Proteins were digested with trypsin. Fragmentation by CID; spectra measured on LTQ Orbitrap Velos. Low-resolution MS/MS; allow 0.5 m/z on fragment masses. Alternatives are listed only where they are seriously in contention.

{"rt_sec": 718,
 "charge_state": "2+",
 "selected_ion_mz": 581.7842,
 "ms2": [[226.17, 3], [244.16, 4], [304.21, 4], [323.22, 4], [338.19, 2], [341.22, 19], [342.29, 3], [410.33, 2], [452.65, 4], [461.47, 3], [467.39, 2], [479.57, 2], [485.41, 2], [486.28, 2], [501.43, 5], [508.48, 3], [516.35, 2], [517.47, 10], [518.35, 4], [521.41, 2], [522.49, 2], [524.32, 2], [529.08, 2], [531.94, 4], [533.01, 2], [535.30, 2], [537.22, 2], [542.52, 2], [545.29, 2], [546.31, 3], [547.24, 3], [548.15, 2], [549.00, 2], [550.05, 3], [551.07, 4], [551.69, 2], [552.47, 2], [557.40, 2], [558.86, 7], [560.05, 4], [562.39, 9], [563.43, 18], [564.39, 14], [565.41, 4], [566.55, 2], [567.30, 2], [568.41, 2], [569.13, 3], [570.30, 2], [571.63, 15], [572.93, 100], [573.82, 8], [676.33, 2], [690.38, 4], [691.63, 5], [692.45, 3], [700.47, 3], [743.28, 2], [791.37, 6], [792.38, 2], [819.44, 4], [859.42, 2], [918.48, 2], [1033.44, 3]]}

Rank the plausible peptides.
  EEITKEEER: 0.99

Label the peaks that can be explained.
y2: 304.21
y8^2: 517.47
y4-NH3: 545.29
y4: 562.39
prec-H2O^2: 572.93
y5: 690.38
y6: 791.37
y6 isotope: 792.38
b7: 859.42
y8: 1033.44

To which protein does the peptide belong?
RNA-binding protein 26 (RBM26, Q5T8P6), residues 108 to 116.

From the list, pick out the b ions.
b7.

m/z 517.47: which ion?
m/z: 517.47 | Ion: y8^2 | Description: the last 8 residues (EITKEEER), charge 2+

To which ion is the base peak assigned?
m/z 572.93 is assigned as prec-H2O^2, that is, the whole peptide after loss of water.